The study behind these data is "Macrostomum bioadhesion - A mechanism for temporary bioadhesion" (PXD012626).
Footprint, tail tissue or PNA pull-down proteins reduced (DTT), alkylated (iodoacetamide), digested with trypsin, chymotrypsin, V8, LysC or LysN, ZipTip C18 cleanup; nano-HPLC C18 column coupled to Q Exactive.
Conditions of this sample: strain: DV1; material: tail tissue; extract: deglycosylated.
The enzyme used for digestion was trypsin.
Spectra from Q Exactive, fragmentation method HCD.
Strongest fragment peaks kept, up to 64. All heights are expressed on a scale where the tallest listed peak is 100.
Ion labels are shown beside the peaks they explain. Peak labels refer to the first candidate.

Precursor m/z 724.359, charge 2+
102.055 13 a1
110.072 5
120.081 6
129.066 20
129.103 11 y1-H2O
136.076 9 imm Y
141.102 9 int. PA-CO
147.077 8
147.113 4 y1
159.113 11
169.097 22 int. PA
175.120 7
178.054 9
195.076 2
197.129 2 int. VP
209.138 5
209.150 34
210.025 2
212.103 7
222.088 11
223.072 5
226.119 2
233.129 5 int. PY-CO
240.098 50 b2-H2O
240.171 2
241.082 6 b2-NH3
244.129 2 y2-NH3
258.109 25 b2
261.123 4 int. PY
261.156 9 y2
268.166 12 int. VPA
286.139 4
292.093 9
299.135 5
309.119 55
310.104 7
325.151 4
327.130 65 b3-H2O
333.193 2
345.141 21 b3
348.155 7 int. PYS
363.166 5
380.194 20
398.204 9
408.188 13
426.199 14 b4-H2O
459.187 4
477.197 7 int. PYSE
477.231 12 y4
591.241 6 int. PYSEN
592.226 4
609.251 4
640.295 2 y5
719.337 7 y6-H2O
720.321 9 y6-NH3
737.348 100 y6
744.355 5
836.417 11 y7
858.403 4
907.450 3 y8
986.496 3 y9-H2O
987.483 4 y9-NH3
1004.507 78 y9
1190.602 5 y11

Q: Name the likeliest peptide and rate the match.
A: {"EQSVPAVPYSENK": "99%"}

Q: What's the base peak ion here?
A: The identity of the m/z 737.348 peak is y6: the last 6 residues (PYSENK), charge 1+.

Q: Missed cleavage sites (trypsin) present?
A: The peptide contains none.